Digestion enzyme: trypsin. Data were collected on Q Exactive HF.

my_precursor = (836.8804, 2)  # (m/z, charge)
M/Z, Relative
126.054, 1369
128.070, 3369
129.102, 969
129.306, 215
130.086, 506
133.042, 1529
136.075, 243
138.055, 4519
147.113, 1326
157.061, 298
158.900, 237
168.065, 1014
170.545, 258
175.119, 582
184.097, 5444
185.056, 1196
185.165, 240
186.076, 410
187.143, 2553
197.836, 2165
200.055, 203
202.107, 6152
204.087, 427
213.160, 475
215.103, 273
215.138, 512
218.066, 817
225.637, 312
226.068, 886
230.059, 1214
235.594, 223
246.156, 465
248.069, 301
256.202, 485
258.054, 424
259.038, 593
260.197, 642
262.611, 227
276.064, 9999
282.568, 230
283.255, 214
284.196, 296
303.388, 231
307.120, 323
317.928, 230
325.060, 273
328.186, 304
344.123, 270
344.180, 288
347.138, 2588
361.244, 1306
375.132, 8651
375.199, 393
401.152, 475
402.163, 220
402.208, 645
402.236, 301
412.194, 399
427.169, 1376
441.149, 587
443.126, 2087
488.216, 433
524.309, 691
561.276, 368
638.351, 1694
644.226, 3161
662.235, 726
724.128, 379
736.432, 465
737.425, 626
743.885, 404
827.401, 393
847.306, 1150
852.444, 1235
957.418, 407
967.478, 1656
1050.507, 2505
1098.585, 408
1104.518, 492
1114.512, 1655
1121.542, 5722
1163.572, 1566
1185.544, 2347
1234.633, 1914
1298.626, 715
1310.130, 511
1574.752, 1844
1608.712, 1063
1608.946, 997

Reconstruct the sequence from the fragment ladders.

Precursor: m/z 836.8804; charge: 2+; neutral mass: 1671.746 Da.

Series: y; read from: C-terminus; start: water plus a proton (19.018):
y1 147.113: +128.095 = K
y2 260.197: +113.084 = L/I
y3 361.244: +101.047 = T
y4 524.309: +163.065 = Y
y5 638.351: +114.042 = N
y6 737.425: +99.074 = V
y7 852.444: +115.019 = D
y8 967.478: +115.034 = D
y9 1114.512: +147.034 = M(+15.99)
y10 1185.544: +71.032 = A
y11 1298.626: +113.082 = L/I
Spacing between the final y ion and MH+: 374.13 = an unassigned stretch

b ions, from the N-terminus, starting at a proton (1.007):
b2 276.064: +275.057 = possibly C(+57.02) + D (order not shown)
b3 375.132: +99.068 = V
b4 488.216: +113.084 = L/I

That gives (275.057 Da)VLAM[Oxidation]DDVNYTLK; these steps do not settle the rest. Each L may be isoleucine.

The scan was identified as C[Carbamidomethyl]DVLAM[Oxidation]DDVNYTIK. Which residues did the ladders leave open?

275.057: C[Carbamidomethyl]D, 275.058 by calculation
Calculated mass 1671.748 Da; observed 1671.746 Da.

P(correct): 0.99
What each peak is: 147.113 is y1+, 260.197 is y2+, 361.244 is y3+, 524.309 is y4+, 638.351 is y5+, 737.425 is y6+, 852.444 is y7+, 967.478 is y8+, 1114.512 is y9+, 1185.544 is y10+, 1298.626 is y11+, 276.064 is b2+, 375.132 is b3+, 488.216 is b4+, 129.102 is y1-H2O+, 130.086 is y1-NH3+, 1050.507 is y9-CH4SO+, 1121.542 is y10-CH4SO+, 1234.633 is y11-CH4SO+, 258.054 is b2-H2O+, 133.042 is a1+, 248.069 is a2+, 347.138 is a3+, 284.196 is internal VLA, 328.186 is internal DVL, 136.075 is immonium Y